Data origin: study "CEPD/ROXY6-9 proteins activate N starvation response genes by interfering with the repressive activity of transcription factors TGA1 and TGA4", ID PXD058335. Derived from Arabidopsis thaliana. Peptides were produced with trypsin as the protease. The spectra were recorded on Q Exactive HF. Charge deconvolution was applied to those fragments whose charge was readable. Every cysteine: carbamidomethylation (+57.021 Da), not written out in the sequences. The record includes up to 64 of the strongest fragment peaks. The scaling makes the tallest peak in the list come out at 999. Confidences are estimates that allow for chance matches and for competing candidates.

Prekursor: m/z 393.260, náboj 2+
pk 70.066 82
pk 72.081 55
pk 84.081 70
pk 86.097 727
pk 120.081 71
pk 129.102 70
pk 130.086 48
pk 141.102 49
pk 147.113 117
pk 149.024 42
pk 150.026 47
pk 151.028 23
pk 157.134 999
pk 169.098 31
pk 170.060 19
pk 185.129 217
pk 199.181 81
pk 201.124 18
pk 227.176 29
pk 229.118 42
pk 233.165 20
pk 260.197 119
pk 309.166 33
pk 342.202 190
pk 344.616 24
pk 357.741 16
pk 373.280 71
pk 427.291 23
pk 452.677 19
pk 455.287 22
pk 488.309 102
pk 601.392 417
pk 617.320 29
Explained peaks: y1 (147.113), y2 (260.197), y3 (373.280), y4 (488.309), y5 (601.392), y6^2 (357.741), b2 (185.129), y1-H2O (129.102), y1-NH3 (130.086), a2 (157.134), int II-CO (199.181), int ID-CO (201.124), int II (227.176), int ID (229.118), int IID (342.202), int IIDI (455.287), immonium K-NH3 (84.081), immonium L/I (86.097)
Peptide: AIIDILK
ID confidence: 80%
Close rivals: AILDIIK, 5%; ALLDLIK, 5%; ALIDILK, 5%
Neutral mass: 784.505 Da